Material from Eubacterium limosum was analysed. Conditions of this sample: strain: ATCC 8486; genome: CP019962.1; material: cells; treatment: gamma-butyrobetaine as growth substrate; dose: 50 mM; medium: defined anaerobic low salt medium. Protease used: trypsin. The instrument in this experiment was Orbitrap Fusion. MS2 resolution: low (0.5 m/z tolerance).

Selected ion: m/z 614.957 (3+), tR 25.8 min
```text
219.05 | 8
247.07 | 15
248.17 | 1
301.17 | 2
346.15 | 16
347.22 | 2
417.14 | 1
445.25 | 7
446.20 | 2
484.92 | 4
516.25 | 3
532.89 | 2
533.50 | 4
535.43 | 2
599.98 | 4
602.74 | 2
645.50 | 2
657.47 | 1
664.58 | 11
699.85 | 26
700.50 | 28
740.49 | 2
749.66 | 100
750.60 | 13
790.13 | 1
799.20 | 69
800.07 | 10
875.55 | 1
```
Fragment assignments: 484.92 -> y10++; 664.58 -> y13++ +EET; 699.85 -> y14++ +A; 749.66 -> y15++ +V; 247.07 -> b2 +DM; 346.15 -> b3 +V; 445.25 -> b4 +V; 516.25 -> b5 +A; 740.49 -> y15-H2O++; 219.05 -> a2; 799.20 -> y16++ or b16++; 446.20 -> b4 M+1
Match: DMVVAEETHGEDGLGGVK, probability 99%
Modifications: none
Chemical formula: C76H123N21O30S
Calculated monoisotopic mass: 1841.8465 Da
Cleavages seen: 5 of 17
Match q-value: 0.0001
Residues whose order the peaks leave open: D1-M2, E6-T8, H9-K18